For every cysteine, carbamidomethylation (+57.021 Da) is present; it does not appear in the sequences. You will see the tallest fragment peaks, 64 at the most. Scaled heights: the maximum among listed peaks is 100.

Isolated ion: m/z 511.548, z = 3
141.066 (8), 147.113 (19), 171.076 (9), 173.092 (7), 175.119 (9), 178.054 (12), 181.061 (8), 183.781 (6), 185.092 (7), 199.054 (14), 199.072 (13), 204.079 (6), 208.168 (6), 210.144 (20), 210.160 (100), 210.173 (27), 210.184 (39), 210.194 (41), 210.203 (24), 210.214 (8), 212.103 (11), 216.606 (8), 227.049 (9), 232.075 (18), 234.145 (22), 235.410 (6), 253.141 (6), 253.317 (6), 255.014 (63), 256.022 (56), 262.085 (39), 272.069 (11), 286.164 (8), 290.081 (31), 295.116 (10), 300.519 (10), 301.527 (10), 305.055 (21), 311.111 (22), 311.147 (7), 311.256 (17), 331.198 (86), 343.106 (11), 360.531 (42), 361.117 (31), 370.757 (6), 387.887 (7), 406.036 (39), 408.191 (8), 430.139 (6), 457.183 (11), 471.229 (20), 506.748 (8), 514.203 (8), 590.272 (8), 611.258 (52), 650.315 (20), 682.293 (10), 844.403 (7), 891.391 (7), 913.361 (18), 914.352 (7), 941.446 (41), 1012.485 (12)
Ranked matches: {"CEACAPGHFGDPSK": "secure, 99%"}
Modified residues: only the fixed ones
Elemental formula: C63H93N19O22S2
Theoretical neutral mass: 1531.6184 Da
Intensity explained: 34%
Bonds covered: 9 of 13
Organism: Mus musculus
Observed mass: 1531.622 Da
Order not fixed by the main ion series: C1-E2, G7-H8, F9-D11
Peak labels:
m/z 147.113: y1
m/z 234.145: y2
m/z 331.198: y3
m/z 650.315: y6
m/z 844.403: y8
m/z 941.446: y9
m/z 471.229: y9 2+
m/z 1012.485: y10
m/z 506.748: y10 2+
m/z 290.081: b2
m/z 361.117: b3
m/z 272.069: b2-H2O
m/z 343.106: b3-H2O
m/z 262.085: a2
m/z 457.183: HFGD internal
m/z 611.258: PGHFGD internal

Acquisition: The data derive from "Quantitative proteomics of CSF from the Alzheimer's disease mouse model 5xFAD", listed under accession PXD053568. The sample material stems from Mus musculus. Proteolytic enzyme: trypsin. The fragmentation method was HCD, and the measurements were made on Q Exactive HF.